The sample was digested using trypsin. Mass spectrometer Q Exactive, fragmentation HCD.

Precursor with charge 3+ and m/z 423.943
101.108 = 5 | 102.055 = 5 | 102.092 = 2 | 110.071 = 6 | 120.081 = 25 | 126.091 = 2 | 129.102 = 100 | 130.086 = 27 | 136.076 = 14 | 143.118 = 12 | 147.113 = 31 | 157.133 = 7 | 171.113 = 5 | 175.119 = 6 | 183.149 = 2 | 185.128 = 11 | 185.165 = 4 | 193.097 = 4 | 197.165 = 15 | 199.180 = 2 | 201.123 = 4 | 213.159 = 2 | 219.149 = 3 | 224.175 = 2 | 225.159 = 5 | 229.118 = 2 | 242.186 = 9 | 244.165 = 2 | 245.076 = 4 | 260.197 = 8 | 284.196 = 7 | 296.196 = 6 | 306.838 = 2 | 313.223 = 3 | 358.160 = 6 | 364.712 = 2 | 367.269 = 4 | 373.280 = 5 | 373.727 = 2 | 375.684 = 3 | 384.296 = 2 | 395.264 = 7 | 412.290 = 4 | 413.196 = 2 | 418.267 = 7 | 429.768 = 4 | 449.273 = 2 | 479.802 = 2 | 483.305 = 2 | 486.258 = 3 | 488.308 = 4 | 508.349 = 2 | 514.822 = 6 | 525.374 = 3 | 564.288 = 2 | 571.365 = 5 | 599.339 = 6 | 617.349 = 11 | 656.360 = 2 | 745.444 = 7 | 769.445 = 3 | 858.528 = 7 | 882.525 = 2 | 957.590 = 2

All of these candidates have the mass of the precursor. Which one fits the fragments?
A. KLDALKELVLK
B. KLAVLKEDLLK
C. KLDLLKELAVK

Option B. For the b and y ions, the match counts are 5 for A, 16 for B and 4 for C.

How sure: 99%
Matched peaks: 101.11 (a1+) | 102.06 (immonium E) | 129.10 (y1-H2O+) | 130.09 (y1-NH3+) | 147.11 (y1+) | 224.18 (b2-H2O+) | 225.16 (b2-NH3+) | 242.19 (b2+) | 260.20 (y2+) | 284.20 (internal LAV) | 296.20 (b3-NH3+) | 313.22 (b3+) | 358.16 (internal EDL) | 364.71 (y6-NH3++) | 373.28 (y3+) | 384.30 (a4+) | 395.26 (b4-NH3+) | 412.29 (b4+) | 418.27 (prec-NH3+++) | 429.77 (y7++) | 449.27 (b8++) | 486.26 (internal LKED) | 488.31 (y4+) | 508.35 (b5-NH3+) | 514.82 (y9++) | 525.37 (b5+) | 571.37 (y10++) | 599.34 (y5-H2O+) | 617.35 (y5+) | 745.44 (y6+) | 858.53 (y7+) | 957.59 (y8+)